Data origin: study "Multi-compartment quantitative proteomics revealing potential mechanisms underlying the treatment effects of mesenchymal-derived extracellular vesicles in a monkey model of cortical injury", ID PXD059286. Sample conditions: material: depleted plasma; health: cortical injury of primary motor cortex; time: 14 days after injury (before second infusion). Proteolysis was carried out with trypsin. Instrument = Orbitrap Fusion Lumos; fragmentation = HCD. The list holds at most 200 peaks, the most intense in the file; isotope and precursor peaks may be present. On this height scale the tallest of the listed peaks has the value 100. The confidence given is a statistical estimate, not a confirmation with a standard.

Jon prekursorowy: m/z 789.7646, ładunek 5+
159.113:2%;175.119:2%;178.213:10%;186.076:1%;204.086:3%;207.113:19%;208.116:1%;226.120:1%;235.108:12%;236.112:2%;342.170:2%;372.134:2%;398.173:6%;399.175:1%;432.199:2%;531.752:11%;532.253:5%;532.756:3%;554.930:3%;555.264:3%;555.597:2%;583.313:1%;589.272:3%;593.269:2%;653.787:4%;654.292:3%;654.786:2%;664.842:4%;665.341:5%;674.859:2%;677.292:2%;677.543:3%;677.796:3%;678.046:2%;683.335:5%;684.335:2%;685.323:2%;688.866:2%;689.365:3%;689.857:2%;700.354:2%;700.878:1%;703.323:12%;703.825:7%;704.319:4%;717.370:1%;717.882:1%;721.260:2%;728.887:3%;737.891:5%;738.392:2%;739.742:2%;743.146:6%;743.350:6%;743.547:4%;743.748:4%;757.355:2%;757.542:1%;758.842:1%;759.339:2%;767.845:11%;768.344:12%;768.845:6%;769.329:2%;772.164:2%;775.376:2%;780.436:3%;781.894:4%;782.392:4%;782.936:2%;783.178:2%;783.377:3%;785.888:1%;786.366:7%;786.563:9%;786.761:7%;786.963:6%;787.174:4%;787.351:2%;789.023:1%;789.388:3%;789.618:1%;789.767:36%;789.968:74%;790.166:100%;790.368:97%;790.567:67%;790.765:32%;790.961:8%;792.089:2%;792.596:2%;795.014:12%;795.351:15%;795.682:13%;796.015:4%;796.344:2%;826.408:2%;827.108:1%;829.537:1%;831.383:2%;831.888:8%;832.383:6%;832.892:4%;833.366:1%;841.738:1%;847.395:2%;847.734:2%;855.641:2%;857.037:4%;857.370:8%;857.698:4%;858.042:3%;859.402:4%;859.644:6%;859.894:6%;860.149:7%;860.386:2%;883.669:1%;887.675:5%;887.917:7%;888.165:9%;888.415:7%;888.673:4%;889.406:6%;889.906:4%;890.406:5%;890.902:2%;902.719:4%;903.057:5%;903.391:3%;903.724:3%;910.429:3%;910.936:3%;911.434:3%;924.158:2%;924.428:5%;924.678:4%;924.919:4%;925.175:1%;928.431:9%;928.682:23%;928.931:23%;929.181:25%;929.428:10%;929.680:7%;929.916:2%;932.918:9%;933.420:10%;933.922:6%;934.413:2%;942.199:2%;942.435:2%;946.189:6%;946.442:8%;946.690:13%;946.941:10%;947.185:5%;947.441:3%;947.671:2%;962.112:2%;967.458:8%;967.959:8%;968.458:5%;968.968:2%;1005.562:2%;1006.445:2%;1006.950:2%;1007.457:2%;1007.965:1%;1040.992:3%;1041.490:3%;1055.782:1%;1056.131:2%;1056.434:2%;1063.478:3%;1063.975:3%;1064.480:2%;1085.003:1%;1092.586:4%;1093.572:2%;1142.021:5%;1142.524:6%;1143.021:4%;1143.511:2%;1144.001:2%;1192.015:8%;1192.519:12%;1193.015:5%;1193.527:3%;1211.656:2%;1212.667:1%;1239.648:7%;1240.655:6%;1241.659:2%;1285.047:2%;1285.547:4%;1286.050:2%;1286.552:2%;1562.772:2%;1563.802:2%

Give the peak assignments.
- y1, 175.119
- a2, 207.113
- a2 isotope, 208.116
- b2, 235.108
- b2 isotope, 236.112
- internal-PC(cam)N, 372.134
- b3, 398.173
- b3 isotope, 399.175
- y3, 432.199
- y8^2, 531.752
- y8^2 isotope, 532.253
- y8^2 2nd isotope, 532.756
- y13^3, 554.930
- y13^3 isotope, 555.264
- y13^3 2nd isotope, 555.597
- y9^2, 589.272
- y14^3, 593.269
- y10^2, 653.787
- y10^2 isotope, 654.292
- y5-17, 685.323
- b11^2, 688.866
- b11^2 isotope, 689.365
- y11^2, 703.323
- y11^2 isotope, 703.825
- b12^2, 717.370
- internal-PC(cam)NFSD, 721.260
- y12-18^2, 758.842
- y12-17^2, 759.339
- y12^2, 767.845
- y12^2 isotope, 768.344
- y12^2 2nd isotope, 768.845
- b6, 780.436
- b13^2, 781.894
- b13^2 isotope, 782.392
- parent-17^5, 786.366
- parent-17^5 isotope, 786.563
- parent-17^5 2nd isotope, 786.761
- parent-17^5 3rd isotope, 786.963
- parent^5, 789.767
- parent^5 isotope, 789.968
- parent^5 2nd isotope, 790.166
- parent^5 3rd isotope, 790.368
- y19^3, 795.014
- y19^3 isotope, 795.351
- y19^3 2nd isotope, 795.682
- y19^3 3rd isotope, 796.015
- y13^2, 831.888
- y13^2 isotope, 832.383
- y13^2 2nd isotope, 832.892
- b21^3, 847.395
- b21^3 isotope, 847.734
- y21^3, 857.037
- y21^3 isotope, 857.370
- y21^3 2nd isotope, 857.698
- y14^2, 889.406
- y14^2 isotope, 889.906
- y14^2 2nd isotope, 890.406
- y14^2 3rd isotope, 890.902
- y22^3, 902.719
- y22^3 isotope, 903.057
- y22^3 2nd isotope, 903.391
- y22^3 3rd isotope, 903.724
- b15^2, 910.429
- b15^2 isotope, 910.936
- b15^2 2nd isotope, 911.434
- y15^2, 932.918
- y15^2 isotope, 933.420
- y15^2 2nd isotope, 933.922
- b16^2, 967.458
- b16^2 isotope, 967.959
- b16^2 2nd isotope, 968.458
- b16^2 3rd isotope, 968.968
- y16^2, 1006.445
- y16^2 isotope, 1006.950
- y16^2 2nd isotope, 1007.457
- y16^2 3rd isotope, 1007.965
- b17^2, 1040.992
- b17^2 isotope, 1041.490
- y26^3, 1055.782
- y17^2, 1063.478
- y17^2 isotope, 1063.975
- y17^2 2nd isotope, 1064.480
- b9, 1092.586
- b19^2, 1142.021
- b19^2 isotope, 1142.524
- b19^2 2nd isotope, 1143.021
- y19^2, 1192.015
- y19^2 isotope, 1192.519
- y19^2 2nd isotope, 1193.015
- y19^2 3rd isotope, 1193.527
- a10, 1211.656
- a10 isotope, 1212.667
- b10, 1239.648
- b10 isotope, 1240.655
- b10 2nd isotope, 1241.659
- y21^2, 1285.047
- y21^2 isotope, 1285.547
- y21^2 2nd isotope, 1286.050
- y21^2 3rd isotope, 1286.552
- b13, 1562.772

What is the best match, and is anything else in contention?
{"YAYLLRPSQFHGEPC(cam)NFSDKEVEDC(cam)VTNRPC(cam)R": 0.99}

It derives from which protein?
Complement component C8 beta chain (C8B, A0A1D5RJJ1), residues 86 to 117.

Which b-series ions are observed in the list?
b2, b3, b6, b9, b10, b11, b12, b13, b15, b16, b17, b19 and b21.

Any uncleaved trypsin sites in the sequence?
After K20; 1 in total.